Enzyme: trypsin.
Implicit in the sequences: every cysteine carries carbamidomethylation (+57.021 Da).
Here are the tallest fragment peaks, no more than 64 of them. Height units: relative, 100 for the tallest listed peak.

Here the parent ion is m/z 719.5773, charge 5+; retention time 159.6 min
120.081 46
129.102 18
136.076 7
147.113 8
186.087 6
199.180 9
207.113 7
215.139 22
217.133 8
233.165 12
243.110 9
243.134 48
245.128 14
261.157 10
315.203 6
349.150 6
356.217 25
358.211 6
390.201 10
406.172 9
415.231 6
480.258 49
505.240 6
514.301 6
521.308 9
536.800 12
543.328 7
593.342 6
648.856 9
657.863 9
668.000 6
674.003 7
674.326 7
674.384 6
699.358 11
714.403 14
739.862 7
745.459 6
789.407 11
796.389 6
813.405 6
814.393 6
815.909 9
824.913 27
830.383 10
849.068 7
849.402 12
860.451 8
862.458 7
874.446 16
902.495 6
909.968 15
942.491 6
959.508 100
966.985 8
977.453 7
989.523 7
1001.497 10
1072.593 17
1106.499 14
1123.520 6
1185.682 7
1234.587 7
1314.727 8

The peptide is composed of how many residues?
The peptide has 32 residues.

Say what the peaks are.
y8 (959.508) | y8(2+) (480.258) | int IE (243.134) | imm(F) (120.081) | b15(2+) (824.913) | int IEI (356.217) | int IE-CO (215.139) | y1-H2O (129.102) | y9 (1072.593) | b16(2+) (874.446) | b17(2+) (909.968) | int PF (245.128) | b10 (1106.499) | y12(2+) (714.403) | y9(2+) (536.800) | int PGHFFL (699.358) | int FIE (390.201) | b8 (830.383) | b19-H2O(2+) (1001.497) | y2 (261.157) | y11(2+) (657.863) | b15-H2O(2+) (815.909) | y11-H2O(2+) (648.856) | y4 (521.308) | int PF-CO (217.133) | b18(2+) (966.985) | y1 (147.113) | y11 (1314.727) | b19(3+) (674.003) | b13(2+) (739.862) | y7 (862.458) | b11 (1234.587) | y10 (1185.682) | b9 (977.453) | y8-NH3 (942.491) | int PFI (358.211) | y10(2+) (593.342) | int NSF (349.150) | int PFIGV (514.301) | int PFIG (415.231) | int AN (186.087)

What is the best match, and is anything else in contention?
ATGLKDEDFEKPFIGVANSFIEIIPGHFFLNK (prob. 0.99)

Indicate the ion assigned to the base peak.
What appears at m/z 959.508 is y8, namely the last 8 residues (PGHFFLNK), charge 1+.